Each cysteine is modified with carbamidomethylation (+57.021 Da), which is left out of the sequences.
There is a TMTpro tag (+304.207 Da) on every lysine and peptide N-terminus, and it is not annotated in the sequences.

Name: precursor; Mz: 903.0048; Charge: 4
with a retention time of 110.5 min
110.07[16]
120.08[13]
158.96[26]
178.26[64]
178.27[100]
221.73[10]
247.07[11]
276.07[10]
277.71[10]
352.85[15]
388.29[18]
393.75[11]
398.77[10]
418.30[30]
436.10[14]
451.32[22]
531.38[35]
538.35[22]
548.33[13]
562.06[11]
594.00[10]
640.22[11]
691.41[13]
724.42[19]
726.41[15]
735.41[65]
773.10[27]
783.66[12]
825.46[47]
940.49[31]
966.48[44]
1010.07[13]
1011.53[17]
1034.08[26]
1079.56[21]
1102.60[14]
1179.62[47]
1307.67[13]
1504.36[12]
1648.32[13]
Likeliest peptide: LICCDILDVLDKHLIPAAN[+0.9840]TGESK [99%]
Molecular formula: C140[13C]21H269N33[15N]6O48S2 | Theoretical neutral mass: 3607.9775 Da | Precursor mass error: +3.5 ppm | Intensity explained: 59% | Bond coverage: 16 of 23 | Protein: 14-3-3 protein epsilon (Ywhae, P62259) | Position in protein: 95-118 | Neutral mass: 3607.990 Da
Peaks accounted for: y1 451.32; y2 538.35; y4 724.42; y5 825.46; y6 940.49; y7 1011.53; y9 1179.62; b1 418.30; b2 531.38; b3 691.41; b5 966.48; b6 1079.56; b8 1307.67; b12²⁺ 1034.08; b13²⁺ 1102.60; b13³⁺ 735.41; b14³⁺ 773.10; int(CD) 276.07; int(CCD) 436.10; int(DK) 548.33; imm(H) 110.07

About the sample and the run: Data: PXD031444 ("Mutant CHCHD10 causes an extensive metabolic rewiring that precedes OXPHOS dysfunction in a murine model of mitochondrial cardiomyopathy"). In terms of species, the sample is from Mus musculus. Experimental condition: material: heart. The peptides come from proteins digested with trypsin. Instrument and fragmentation method: Orbitrap Fusion Lumos, HCD.